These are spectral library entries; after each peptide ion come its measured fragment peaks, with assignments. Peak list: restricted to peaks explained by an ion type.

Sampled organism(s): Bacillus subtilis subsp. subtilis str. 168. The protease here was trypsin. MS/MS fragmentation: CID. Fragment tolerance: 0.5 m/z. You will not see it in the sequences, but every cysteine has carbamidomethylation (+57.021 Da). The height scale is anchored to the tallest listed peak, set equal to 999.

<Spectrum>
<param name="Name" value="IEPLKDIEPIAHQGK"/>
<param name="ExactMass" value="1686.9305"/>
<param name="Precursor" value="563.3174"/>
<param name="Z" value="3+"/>
<mz>215.14 243.10 375.77 482.67 496.84 540.35 554.01 696.36 723.57 750.46 751.54 809.51 938.56 939.70</mz>
<intensity>50 83 124 311 22 76 119 64 999 76 28 15 50 17</intensity>
<label>"a2" "b2" "y7(2+)" "y13(3+)" "y9(2+)" "y5" "y10(2+)" "b6" "y13(2+)" "y7" "y7 isotope" "b7" "b8" "b8 isotope"</label>
</Spectrum>
Est. probability: 99%